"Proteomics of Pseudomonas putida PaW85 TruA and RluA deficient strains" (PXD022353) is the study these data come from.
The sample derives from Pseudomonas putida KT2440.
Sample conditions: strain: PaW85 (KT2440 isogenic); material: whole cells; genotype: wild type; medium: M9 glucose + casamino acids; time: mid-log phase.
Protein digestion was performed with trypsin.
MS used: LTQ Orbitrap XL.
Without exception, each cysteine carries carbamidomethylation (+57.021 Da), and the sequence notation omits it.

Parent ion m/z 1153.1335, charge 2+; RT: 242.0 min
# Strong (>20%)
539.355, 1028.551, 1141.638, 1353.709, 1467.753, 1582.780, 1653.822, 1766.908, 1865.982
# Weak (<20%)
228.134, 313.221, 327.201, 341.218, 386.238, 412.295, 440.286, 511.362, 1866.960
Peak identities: y8 1028.55, y9 +L 1141.64, y11 +PD 1353.71, y12 +N 1467.75, y13 +D 1582.78, y14 +A 1653.82, y15 +I 1766.91, y16 +V 1865.98, b3 +GLG 228.13, b4 +I 341.22, b5 +V 440.29, b6 +V 539.36, a4 313.22, a5 412.30, a6 511.36
Top candidate: GLGIVVIADNPDLPWTQEVLR
Estimated probability: 99%
Molecular formula: C105H169N27O31 | Calculated monoisotopic mass: 2304.2478 Da | Explained intensity: 93% | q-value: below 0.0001 | Protein: N(4)-bis(aminopropyl)spermidine synthase C-terminal domain-containing protein (PP_5395, Q88BY9) | Position in protein: 161-181 | Residues the ladder does not order: G1-G3, P11-D12, P14-R21